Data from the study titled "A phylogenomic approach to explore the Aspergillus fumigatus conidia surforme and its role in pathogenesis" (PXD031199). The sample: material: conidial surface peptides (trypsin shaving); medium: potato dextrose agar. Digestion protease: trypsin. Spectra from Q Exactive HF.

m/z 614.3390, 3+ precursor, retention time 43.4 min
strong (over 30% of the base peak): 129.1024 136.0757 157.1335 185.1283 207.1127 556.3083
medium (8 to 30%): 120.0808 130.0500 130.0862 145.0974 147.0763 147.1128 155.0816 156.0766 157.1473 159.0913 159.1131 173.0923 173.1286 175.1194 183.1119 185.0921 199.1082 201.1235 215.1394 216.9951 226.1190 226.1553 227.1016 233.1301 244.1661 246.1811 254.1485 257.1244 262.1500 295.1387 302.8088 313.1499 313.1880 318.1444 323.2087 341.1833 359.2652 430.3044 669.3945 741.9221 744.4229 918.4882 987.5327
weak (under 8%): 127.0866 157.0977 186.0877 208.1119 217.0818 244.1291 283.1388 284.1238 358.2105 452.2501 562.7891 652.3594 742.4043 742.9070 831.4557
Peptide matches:
1. ALSSPPKELSSEGQALVK	confident, 99%
PTMs: none; Elemental formula: C80H137N21O28; Calculated mass: 1839.9942 Da; Error: +0.5 ppm; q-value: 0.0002; Order not shown by the fragments: A1-L2, S3-L9, E12-Q14
Fragment ions:
| m/z | ion |
|---|---|
| 157.1335 | a_2 |
| 129.1024 | y_1-H2O |
| 185.1283 | b_2 |
| 147.1128 | y_1 |
| 244.1661 | a_3 |
| 323.2087 | internal-PPK |
| 130.0862 | y_1-NH3 |
| 246.1811 | y_2 |
| 918.4882 | y_9 |
| 313.1880 | internal-QAL |
| 359.2652 | y_3 |
| 257.1244 | internal-GQA |
| 744.4229 | y_7 |
| 430.3044 | y_4 |
| 254.1485 | b_3-H2O |
| 341.1833 | b_4-H2O |
| 831.4557 | y_8 |
| 452.2501 | internal-PPKE |